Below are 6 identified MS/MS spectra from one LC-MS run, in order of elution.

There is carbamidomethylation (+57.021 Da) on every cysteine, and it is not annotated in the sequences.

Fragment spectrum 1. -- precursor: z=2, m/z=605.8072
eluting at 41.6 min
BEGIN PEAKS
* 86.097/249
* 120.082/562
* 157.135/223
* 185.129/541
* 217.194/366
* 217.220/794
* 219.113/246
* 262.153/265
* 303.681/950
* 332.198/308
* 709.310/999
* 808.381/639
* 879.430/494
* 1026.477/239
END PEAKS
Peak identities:
m/z 86.097: L/I immonium
m/z 120.082: F immonium
m/z 157.135: a2
m/z 185.129: b2
m/z 219.113: internal AF
m/z 262.153: y2
m/z 332.198: b3
m/z 709.310: y7
m/z 808.381: y8
m/z 879.430: y9
m/z 1026.477: y10
Candidate: IAFAVSSGTDSR
Confidence in the match: 0.90
Modified residues: none
Source protein: DNA translocase FtsK (ftsK, Q8DSX7)

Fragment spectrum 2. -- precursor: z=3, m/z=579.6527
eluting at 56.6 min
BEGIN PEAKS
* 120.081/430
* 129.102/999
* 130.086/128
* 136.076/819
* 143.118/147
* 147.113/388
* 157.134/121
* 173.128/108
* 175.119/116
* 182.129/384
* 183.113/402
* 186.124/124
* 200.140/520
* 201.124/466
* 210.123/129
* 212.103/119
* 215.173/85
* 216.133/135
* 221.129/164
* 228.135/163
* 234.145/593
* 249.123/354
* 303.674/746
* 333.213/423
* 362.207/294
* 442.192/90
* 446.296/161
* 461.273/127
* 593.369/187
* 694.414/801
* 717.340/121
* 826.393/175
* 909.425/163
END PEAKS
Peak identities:
m/z 120.081: F immonium
m/z 129.102: y1-H2O
m/z 130.086: y1-NH3
m/z 147.113: y1
m/z 173.128: internal TV-CO
m/z 183.113: internal TV-H2O
m/z 186.124: internal GK
m/z 200.140: a2
m/z 201.124: internal TV
m/z 210.123: b2-H2O
m/z 216.133: y2-H2O
m/z 221.129: internal TF-CO
m/z 228.135: b2
m/z 234.145: y2
m/z 249.123: internal TF
m/z 333.213: y3
m/z 362.207: internal TFL
m/z 446.296: y4
m/z 461.273: internal VTFL
m/z 593.369: y5
m/z 694.414: y6
m/z 826.393: b8-NH3
Candidate: QVVGKDTDTVTFLVSK
Confidence in the match: 0.90
Modified residues: none
Source protein: 30S ribosomal protein S1 (rpsA, A0AAX1K3H4)

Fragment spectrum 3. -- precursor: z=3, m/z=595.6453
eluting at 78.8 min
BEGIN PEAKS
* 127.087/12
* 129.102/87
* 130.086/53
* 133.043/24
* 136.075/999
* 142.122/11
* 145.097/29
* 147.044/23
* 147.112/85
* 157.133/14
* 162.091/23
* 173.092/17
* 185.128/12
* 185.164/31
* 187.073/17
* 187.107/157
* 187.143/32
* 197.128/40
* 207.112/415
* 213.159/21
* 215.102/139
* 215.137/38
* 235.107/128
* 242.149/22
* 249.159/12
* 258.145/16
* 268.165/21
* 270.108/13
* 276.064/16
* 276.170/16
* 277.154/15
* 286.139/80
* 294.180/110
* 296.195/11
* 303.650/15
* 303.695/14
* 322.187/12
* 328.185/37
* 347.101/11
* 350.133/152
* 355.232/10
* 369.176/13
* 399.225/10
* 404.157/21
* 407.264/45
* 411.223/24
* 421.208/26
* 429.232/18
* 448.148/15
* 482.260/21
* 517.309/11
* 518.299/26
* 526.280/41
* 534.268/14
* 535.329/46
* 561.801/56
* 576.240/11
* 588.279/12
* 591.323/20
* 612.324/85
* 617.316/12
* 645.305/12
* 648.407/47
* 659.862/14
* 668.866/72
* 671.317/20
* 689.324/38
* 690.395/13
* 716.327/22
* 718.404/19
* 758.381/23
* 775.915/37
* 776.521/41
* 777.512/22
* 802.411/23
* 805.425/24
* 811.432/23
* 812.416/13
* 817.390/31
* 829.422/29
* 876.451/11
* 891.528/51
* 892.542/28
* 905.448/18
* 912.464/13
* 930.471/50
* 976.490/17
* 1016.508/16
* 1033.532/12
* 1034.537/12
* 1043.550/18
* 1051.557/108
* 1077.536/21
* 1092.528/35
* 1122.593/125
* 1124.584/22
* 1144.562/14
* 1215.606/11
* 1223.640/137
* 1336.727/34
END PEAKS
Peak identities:
m/z 129.102: y1-H2O
m/z 130.086: y1-NH3
m/z 133.043: C(cam) immonium
m/z 136.075: Y immonium
m/z 145.097: internal TA-CO
m/z 147.112: y1
m/z 173.092: internal TA
m/z 185.164: internal VL-CO
m/z 187.073: internal AD
m/z 187.107: internal DV-CO
m/z 187.143: internal LT-CO
m/z 197.128: internal LT-H2O
m/z 207.112: a2
m/z 213.159: internal VL
m/z 215.102: internal DV
m/z 215.137: internal LT
m/z 235.107: b2
m/z 242.149: internal IQ
m/z 268.165: y4++
m/z 276.064: internal CD
m/z 276.170: y2-H2O
m/z 277.154: y2-NH3
m/z 286.139: internal ADV
m/z 294.180: y2
m/z 328.185: internal DVL
m/z 347.101: internal ACD
m/z 350.133: b3
m/z 355.232: internal IQL
m/z 399.225: internal ADVL
m/z 404.157: internal CDK
m/z 407.264: y3
m/z 429.232: internal DVLT
m/z 448.148: internal TACD
m/z 517.309: y4-H2O
m/z 518.299: y4-NH3
m/z 526.280: y8++
m/z 561.801: y9++
m/z 612.324: y10++
m/z 648.407: y5
m/z 659.862: y11-H2O++
m/z 668.866: y11++
m/z 718.404: y12++
m/z 775.915: y13++
m/z 811.432: y14++
m/z 891.528: y7
m/z 1034.537: y8-NH3
m/z 1051.557: y8
m/z 1122.593: y9
m/z 1223.640: y10
m/z 1336.727: y11
Candidate: YADVLTACDKIQLFK
Confidence in the match: 0.99
Modified residues: only the fixed ones
Source protein: Glutamine synthetase (glnA, A0AAX1K149)

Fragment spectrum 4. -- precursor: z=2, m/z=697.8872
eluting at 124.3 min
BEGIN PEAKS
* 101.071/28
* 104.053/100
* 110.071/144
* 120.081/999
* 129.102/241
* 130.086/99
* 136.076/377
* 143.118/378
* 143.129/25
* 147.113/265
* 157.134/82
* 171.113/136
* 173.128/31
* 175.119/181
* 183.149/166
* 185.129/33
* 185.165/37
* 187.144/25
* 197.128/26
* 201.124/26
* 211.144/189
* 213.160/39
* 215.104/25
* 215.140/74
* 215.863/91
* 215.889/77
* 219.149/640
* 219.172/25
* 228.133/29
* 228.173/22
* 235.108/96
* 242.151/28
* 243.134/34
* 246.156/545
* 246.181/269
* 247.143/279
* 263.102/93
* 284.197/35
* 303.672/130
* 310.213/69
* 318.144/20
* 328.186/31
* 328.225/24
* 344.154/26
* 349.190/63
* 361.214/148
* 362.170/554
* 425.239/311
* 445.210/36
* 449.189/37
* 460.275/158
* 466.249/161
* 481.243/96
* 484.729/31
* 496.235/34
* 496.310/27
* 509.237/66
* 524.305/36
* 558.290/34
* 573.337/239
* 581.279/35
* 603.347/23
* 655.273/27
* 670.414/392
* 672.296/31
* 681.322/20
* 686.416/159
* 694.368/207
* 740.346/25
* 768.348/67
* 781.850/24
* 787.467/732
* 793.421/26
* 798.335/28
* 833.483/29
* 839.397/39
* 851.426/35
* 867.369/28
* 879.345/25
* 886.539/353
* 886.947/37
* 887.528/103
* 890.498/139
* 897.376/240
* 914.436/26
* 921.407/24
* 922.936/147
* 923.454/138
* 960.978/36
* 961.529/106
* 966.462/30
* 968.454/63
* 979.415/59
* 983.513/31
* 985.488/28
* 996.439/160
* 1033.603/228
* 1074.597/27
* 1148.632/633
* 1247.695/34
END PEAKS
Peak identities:
m/z 120.081: F immonium
m/z 173.128: internal VT-CO
m/z 175.119: y1
m/z 185.165: internal LV-CO
m/z 187.144: internal TI-CO
m/z 197.128: internal TI-H2O
m/z 201.124: internal VT
m/z 213.160: internal LV
m/z 215.104: internal VD
m/z 215.140: internal TI
m/z 219.149: a2
m/z 235.108: internal DF-CO
m/z 246.156: y2
m/z 247.143: b2
m/z 263.102: internal DF
m/z 310.213: internal TIL-H2O
m/z 328.186: internal LVD
m/z 328.225: internal TIL
m/z 344.154: b3-H2O
m/z 362.170: b3
m/z 481.243: a4
m/z 509.237: b4
m/z 573.337: y5
m/z 686.416: y6
m/z 787.467: y7
m/z 886.539: y8
m/z 1033.603: y9
m/z 1148.632: y10
m/z 1247.695: y11
Candidate: FVDFVTILVDAR
Confidence in the match: 0.99
Modified residues: none
Source protein: Ribosome biogenesis GTPase A (ylqF, A0AAX1K581)

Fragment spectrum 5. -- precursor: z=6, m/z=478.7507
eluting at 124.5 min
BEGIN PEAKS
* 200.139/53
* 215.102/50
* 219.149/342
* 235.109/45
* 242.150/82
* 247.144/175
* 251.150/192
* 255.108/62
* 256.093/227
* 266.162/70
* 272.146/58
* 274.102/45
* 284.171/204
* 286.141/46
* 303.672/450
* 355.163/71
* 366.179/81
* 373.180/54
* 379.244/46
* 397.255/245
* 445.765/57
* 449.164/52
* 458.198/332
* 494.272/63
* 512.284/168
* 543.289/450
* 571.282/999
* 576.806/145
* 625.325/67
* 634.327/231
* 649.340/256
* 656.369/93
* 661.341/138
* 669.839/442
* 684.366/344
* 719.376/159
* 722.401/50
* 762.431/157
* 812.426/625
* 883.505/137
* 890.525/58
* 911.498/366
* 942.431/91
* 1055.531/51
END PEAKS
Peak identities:
m/z 215.102: internal VD
m/z 219.149: internal VF-CO
m/z 242.150: internal LQ
m/z 247.144: internal VF
m/z 251.150: internal LH
m/z 255.108: b2-NH3
m/z 256.093: internal DSA-H2O
m/z 266.162: y2-H2O
m/z 274.102: internal DSA
m/z 284.171: y2
m/z 286.141: b5++
m/z 366.179: internal LHD
m/z 373.180: a3
m/z 379.244: y3-H2O
m/z 397.255: y3
m/z 445.765: y7++
m/z 449.164: internal ADFD
m/z 458.198: b4
m/z 494.272: y4-H2O
m/z 512.284: y4
m/z 543.289: a5
m/z 571.282: b5
m/z 576.806: y9++
m/z 625.325: y10-H2O++
m/z 634.327: y10++
m/z 649.340: y5
m/z 656.369: a6
m/z 661.341: y11-NH3++
m/z 669.839: y11++
m/z 684.366: b6
m/z 719.376: y12++
m/z 762.431: y6
m/z 812.426: b7
m/z 890.525: y7
m/z 911.498: b8
Candidate: DREGLLQVFVDSAVADFDKLHDLHK
Confidence in the match: 0.99
Modified residues: none
Source protein: Aspartate--tRNA(Asp/Asn) ligase (aspS1, Q8DSG3)

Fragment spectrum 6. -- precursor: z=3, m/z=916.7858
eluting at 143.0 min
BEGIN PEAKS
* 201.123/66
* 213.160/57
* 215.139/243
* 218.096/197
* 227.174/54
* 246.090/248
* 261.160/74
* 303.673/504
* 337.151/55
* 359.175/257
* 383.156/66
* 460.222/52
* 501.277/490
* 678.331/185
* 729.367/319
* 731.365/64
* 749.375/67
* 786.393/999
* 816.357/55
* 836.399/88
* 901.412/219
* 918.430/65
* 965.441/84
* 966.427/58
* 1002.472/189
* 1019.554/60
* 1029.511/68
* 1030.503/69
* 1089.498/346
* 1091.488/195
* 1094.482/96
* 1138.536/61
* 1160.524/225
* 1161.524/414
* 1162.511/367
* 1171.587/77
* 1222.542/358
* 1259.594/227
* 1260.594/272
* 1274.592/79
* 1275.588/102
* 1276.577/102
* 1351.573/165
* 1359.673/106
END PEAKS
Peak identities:
m/z 201.123: a2
m/z 383.156: b4-H2O
m/z 678.331: y6
m/z 836.399: y8
m/z 965.441: y9
m/z 1094.482: y10
m/z 1222.542: y12
m/z 1351.573: y13
Candidate: EVGDLPVNVTFIIEGAEESASTDLDK
Confidence in the match: 0.90
Modified residues: none

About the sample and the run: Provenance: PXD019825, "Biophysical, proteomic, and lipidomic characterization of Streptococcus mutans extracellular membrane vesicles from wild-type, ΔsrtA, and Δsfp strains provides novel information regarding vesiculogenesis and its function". organism=Streptococcus mutans serotype C. Sample details: material: cytoplasmic membrane; medium: Terleckyj defined medium; genotype: wild type. For digestion, trypsin was used. Measurements were performed with Q Exactive HF as the instrument.